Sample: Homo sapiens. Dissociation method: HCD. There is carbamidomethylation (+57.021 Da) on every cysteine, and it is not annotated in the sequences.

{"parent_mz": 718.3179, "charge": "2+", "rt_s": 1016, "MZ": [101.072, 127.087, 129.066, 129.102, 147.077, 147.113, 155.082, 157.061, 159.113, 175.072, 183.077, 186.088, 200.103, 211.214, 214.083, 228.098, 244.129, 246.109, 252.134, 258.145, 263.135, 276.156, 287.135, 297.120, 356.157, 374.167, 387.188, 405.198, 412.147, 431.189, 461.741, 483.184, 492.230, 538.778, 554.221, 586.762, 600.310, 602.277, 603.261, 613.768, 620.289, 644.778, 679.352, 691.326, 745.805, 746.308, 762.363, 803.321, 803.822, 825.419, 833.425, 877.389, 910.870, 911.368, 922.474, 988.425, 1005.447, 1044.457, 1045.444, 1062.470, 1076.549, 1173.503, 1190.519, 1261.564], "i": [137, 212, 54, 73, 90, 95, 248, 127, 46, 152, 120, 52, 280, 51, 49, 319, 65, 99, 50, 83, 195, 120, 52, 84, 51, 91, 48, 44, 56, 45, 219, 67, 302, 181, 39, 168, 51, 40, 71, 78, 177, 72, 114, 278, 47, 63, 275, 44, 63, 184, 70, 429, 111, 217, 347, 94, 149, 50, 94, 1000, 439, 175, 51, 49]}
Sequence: SSAQGQDAAQSEEK (confidence 0.99)
Modifications: none
Backbone bonds with an ion: 12 of 13
Protein's organism: Homo sapiens
Stretches of unproven order: none
Annotation:
* 147.113 = y1
* 276.156 = y2
* 405.198 = y3
* 492.230 = y4
* 620.289 = y5
* 691.326 = y6
* 762.363 = y7
* 877.389 = y8
* 1005.447 = y9
* 1062.470 = y10
* 1190.519 = y11
* 1261.564 = y12
* 175.072 = b2
* 246.109 = b3
* 374.167 = b4
* 431.189 = b5
* 129.102 = y1-H2O
* 258.145 = y2-H2O
* 387.188 = y3-H2O
* 602.277 = y5-H2O
* 603.261 = y5-NH3
* 988.425 = y9-NH3
* 1044.457 = y10-H2O
* 1045.444 = y10-NH3
* 1173.503 = y11-NH3
* 586.762 = y11-H2O++
* 157.061 = b2-H2O
* 228.098 = b3-H2O
* 356.157 = b4-H2O
* 147.077 = a2
* 186.088 = internal QG
* 200.103 = internal AQ
* 287.135 = internal SAQ
* 101.072 = immonium Q